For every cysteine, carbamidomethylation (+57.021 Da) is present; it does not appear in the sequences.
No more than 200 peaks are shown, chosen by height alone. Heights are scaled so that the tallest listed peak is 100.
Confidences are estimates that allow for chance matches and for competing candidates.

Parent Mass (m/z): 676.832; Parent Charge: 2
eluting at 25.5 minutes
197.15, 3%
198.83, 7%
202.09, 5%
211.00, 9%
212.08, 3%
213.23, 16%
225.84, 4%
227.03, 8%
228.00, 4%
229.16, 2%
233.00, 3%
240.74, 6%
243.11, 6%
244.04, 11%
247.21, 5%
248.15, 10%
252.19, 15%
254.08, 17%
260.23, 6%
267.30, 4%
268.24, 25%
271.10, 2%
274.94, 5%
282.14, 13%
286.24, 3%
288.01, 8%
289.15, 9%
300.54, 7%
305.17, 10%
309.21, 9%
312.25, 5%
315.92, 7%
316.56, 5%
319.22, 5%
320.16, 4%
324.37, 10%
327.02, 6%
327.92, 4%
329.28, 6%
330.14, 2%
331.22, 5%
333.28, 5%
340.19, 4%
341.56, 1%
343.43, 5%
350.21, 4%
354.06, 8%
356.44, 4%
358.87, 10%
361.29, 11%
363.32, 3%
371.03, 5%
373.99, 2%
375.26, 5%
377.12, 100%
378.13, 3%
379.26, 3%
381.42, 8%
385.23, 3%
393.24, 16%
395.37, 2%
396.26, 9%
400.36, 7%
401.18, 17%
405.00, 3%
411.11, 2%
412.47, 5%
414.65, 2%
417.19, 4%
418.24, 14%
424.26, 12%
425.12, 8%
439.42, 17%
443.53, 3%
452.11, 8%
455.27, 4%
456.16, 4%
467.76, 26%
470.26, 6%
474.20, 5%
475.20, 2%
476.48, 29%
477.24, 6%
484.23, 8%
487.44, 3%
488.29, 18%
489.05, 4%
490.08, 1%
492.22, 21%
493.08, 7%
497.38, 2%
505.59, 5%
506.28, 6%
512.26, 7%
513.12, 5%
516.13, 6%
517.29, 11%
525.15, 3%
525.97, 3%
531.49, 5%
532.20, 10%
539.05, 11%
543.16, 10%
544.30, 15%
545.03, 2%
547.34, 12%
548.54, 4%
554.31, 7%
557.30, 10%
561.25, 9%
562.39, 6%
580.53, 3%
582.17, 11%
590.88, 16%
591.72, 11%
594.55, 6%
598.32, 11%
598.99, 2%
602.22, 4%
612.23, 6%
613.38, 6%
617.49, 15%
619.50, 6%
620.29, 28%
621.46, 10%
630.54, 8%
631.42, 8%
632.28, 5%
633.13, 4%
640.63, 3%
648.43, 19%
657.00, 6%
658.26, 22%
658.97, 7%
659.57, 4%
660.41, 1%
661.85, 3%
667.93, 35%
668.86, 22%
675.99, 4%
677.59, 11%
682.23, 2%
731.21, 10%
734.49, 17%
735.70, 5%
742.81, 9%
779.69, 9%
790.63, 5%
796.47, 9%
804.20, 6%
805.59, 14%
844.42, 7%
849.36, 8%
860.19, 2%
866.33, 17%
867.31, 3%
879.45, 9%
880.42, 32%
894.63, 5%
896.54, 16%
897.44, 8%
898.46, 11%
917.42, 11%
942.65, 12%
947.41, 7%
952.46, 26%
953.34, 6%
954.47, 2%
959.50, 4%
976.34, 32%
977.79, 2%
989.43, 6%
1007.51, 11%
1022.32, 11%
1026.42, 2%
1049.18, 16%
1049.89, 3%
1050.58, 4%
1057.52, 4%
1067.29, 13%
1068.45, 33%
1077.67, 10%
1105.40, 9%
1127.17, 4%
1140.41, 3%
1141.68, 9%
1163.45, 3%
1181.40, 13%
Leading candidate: ATIDSMNKDTTR
Probability correct: 99%
Other contenders: n/a
Chemical formula: C53H93N17O22S
Calculated monoisotopic mass: 1351.6402 Da
Bonds covered: 8 of 11
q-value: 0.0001
Observed mass: 1351.649 Da
Residues whose order the peaks leave open: A1-T2, T10-R12
Peak identities: 377.12 y_3, 667.93 precursor-H2O^2, 976.34 b_9, 620.29 y_5, 952.46 y_8, 492.22 y_4, 488.29 b_5, 401.18 b_4, 734.49 y_6, 590.88 y_10^2, 621.46 y_5 M+1, 493.08 y_4 M+1, 470.26 b_5-H2O, 953.34 y_8 M+1, 474.20 y_4-H2O, 286.24 b_3, 378.13 y_3 M+1

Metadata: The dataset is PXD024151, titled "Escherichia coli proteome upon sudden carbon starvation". Taxonomy: Escherichia coli. Sample conditions: material: cells. Enzyme used for proteolysis: trypsin. Instrument used: LTQ Orbitrap Elite. Fragmentation used: CID. The fragment scans are low resolution (about ±0.5 m/z).